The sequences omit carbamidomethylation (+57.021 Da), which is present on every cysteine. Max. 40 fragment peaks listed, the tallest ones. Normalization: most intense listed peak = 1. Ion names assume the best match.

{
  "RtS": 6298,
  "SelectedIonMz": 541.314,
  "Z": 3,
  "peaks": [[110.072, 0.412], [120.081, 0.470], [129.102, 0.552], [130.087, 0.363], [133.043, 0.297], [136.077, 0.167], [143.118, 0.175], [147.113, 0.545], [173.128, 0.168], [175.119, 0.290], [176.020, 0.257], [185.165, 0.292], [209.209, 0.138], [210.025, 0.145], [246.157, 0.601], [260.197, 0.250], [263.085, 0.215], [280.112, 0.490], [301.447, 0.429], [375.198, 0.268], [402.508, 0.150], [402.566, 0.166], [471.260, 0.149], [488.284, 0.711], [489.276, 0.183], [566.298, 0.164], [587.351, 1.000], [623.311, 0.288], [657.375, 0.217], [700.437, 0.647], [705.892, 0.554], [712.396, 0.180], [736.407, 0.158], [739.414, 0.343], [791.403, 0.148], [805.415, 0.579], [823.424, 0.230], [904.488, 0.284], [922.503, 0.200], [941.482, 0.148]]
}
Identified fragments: 110.072 imm(H), 175.119 y1, 246.157 y2, 375.198 y3, 471.260 y4-NH3, 488.284 y4, 566.298 b5, 587.351 y5, 623.311 b6, 700.437 y6, 736.407 b7, 805.415 b8-H2O, 823.424 b8, 904.488 b9-H2O, 922.503 b9
Suggested sequence: LLHDSGLSVIVLEAR 99%
Chemical formula: C72H124N20O22
Share of listed intensity explained: 46%
Backbone bonds with an ion: 10 of 14
Neutral mass: 1620.920 Da
Order not shown by the fragments: L1-S5

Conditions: The sample originates from Sus scrofa domesticus. The peptides result from digestion with trypsin. Acquisition details: instrument Q Exactive HF, fragmentation HCD.